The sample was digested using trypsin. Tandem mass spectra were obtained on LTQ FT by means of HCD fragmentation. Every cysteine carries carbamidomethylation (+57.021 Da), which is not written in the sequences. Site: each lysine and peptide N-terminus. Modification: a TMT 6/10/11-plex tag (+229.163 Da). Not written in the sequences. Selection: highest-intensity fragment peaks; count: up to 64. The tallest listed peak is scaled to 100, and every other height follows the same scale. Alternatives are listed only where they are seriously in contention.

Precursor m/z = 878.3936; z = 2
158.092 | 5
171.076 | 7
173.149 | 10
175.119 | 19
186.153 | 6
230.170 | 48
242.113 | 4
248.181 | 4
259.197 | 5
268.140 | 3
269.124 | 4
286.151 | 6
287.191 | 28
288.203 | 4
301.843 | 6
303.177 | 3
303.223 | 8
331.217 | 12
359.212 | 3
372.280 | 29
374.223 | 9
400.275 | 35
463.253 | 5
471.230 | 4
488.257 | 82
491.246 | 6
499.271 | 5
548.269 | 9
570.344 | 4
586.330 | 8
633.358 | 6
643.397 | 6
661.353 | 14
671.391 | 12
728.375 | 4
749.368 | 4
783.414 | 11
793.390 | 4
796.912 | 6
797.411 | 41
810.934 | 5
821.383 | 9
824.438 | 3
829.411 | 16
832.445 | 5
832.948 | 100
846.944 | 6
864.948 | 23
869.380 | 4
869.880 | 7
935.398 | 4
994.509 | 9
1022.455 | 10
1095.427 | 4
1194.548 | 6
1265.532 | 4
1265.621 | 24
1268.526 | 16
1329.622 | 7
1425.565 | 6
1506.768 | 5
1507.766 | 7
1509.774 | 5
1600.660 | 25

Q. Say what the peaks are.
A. y1+ +R = 175.119, y2+ +Q = 303.177, y4+ +GQ = 488.257, y8+ = 935.398, y9+ +C = 1095.427, y11+ +GL = 1265.532, y12+ +C = 1425.565, b1+ +T = 331.217, b2+ +C = 491.246, b3+ +G = 548.269, b4+ +L = 661.353, b5+ +C = 821.383, b7+ +SN = 1022.455, b9+ +MD = 1268.526, y1-NH3+ = 158.092, y2-NH3+ = 286.151, y4-NH3+ = 471.230, a1+ = 303.223, a2+ = 463.253, a4+ = 633.358, a5+ = 793.390, prec-H2O++ = 869.380, prec-NH3++ = 869.880, whole tag = 230.170

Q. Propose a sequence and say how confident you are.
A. TCGLCSNMDGQQR
Posterior probability: 0.99